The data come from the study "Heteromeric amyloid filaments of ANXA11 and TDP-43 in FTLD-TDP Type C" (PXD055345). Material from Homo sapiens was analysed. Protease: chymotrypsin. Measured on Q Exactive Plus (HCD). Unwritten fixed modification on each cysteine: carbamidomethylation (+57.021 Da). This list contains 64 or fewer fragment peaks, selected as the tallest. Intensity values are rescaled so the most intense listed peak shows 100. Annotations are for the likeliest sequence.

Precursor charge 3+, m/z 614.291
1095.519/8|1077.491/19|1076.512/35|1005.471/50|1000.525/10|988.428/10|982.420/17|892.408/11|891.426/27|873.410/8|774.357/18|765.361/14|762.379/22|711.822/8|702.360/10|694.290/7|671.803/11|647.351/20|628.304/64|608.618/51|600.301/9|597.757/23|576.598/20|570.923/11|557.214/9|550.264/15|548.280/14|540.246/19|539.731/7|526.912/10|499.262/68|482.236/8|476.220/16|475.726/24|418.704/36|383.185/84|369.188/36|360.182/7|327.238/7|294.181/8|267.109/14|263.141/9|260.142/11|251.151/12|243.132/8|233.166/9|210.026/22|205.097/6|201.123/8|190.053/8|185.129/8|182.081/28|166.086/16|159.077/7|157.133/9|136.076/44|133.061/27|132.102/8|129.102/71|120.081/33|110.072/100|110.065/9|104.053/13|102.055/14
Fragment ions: 102.055 (Imm-E), 104.053 (Imm-M), 110.072 (Imm-H), 132.102 (y1), 263.141 (y2), 267.109 (internal EH), 383.185 (b6++), 418.704 (b7++), 475.726 (b8++), 482.236 (b4-NH3), 499.262 (b4), 540.246 (b9++), 548.280 (y4), 597.757 (b10++), 608.618 (precursor-NH3+++), 628.304 (b5), 647.351 (y5), 671.803 (y11++), 711.822 (b12++), 762.379 (y6), 765.361 (b6), 873.410 (y7-H2O), 891.426 (y7), 988.428 (y8-NH3), 1005.471 (y8), 1076.512 (y9)
Assignment: RNIDEHANEDVERML, probability 99%
Modified residues: none | Calculated monoisotopic mass: 1839.8534 Da | Intensity explained: 56% | Cleavages seen: 11 of 14 | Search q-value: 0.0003 | Source protein: Ras-related protein Rab-10 (RAB10, P61026) | Protein positions: 105-119 | Protein's organism: Homo sapiens | Order not fixed by the main ion series: R1-D4